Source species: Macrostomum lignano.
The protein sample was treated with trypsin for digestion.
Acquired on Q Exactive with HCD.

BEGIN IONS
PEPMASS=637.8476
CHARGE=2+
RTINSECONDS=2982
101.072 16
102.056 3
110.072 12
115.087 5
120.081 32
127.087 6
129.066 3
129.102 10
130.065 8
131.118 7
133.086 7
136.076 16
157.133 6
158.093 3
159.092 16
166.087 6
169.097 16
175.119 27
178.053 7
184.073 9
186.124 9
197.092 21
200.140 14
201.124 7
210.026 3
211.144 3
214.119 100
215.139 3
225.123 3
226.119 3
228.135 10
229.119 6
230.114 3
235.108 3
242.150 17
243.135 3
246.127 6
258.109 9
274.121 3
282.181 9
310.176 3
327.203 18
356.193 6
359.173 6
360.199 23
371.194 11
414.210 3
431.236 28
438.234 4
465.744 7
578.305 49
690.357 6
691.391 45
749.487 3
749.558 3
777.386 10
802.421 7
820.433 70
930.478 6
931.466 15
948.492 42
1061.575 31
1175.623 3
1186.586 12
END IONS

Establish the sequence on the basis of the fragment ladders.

Neutral mass 1273.681 Da (precursor m/z 637.8476, 2+).

The y series goes from the C-terminus, and its starting value is water plus a proton (19.018):
y1 175.119: +156.101 = R
y3 360.199: +185.080 = a gap that could be A + N, or G + Q
y4 431.236: +71.037 = A
y5 578.305: +147.069 = F
y6 691.391: +113.086 = L/I
y7 820.433: +129.042 = E
y8 948.492: +128.059 = Q
y9 1061.575: +113.083 = L/I
y10 1175.623: +114.048 = N
Step from the final y ion to the whole peptide (MH+): 99.06 = V

b ions in order from the N-terminus, measured from a proton (1.007):
b2 214.119: +213.112 = a gap that could be G + R, or N + V
b3 327.203: +113.084 = L/I

Combined: VNLQELFA(185.080 Da)R. These steps give only the mass of each gap. Mass does not tell L from I, so L stands for either.

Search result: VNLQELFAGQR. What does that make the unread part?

185.080 Da is GQ, whose residues add up to 185.080.
Total: 1273.678 Da calculated, 1273.681 Da from the precursor.

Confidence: confident, 99%
Peak assignments: immonium Q at 101.07 | immonium E at 102.06 | immonium F at 120.08 | int. AG at 129.07 | y1-NH3 at 158.09 | y1 at 175.12 | a2 at 186.12 | b2-NH3 at 197.09 | int. NL-CO at 200.14 | b2 at 214.12 | int. EL-CO at 215.14 | int. EL-H2O at 225.12 | int. NL at 228.14 | int. QE-CO at 230.11 | int. LQ at 242.15 | int. EL at 243.14 | int. QE at 258.11 | b3-NH3 at 310.18 | b3 at 327.20 | int. NLQ at 356.19 | y3 at 360.20 | int. LQE at 371.19 | y4-NH3 at 414.21 | y4 at 431.24 | b4-NH3 at 438.23 | y8-H2O++ at 465.74 | y5 at 578.31 | y6 at 691.39 | y7-H2O at 802.42 | y7 at 820.43 | y8-H2O at 930.48 | y8-NH3 at 931.47 | y8 at 948.49 | y9 at 1061.58 | y10 at 1175.62